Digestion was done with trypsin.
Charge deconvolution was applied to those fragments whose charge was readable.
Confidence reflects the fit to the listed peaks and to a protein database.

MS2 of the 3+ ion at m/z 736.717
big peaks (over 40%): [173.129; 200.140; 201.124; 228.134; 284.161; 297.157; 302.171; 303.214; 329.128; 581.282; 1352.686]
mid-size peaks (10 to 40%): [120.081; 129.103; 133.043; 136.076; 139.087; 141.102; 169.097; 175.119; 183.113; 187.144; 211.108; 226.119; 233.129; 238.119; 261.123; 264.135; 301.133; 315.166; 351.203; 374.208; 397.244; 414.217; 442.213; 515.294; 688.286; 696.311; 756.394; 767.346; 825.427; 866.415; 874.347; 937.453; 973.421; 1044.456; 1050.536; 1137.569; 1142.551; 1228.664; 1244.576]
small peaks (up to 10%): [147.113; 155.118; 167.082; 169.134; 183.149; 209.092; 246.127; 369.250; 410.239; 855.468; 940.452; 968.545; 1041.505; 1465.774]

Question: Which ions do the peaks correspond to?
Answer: y11 = 1352.69, b3-H2O = 284.16, internal PAC[+57.0215] = 329.13, y2 = 303.21, a2 = 173.13, b2 = 201.12, b3 = 302.17, y1 = 175.12, internal IPAC[+57.0215] = 442.21, immonium F = 120.08, y6 = 825.43, y9 = 1142.55, immonium Y = 136.08, b2-H2O = 183.11, y4 = 515.29, b4-H2O = 397.24, immonium C(cam) = 133.04, y8 = 1041.51, y12 = 1465.77, y7 = 940.45

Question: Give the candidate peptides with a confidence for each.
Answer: SLTIPAC[+57.0215]LPITTDYFPDKR
Estimated probability: 99%

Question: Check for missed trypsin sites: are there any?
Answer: Missed cleavages: 1; C-terminal to K18.

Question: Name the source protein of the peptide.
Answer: GATOR complex protein Iml1 isoform X1 (LOC118267237, A0A9R0E3W5, Spodoptera frugiperda), residues 711 to 729; number of other genes with the same peptide: 1.

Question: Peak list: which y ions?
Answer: y1, y2, y4, y6, y7, y8, y9, y11 and y12.

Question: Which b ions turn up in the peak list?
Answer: b2 and b3.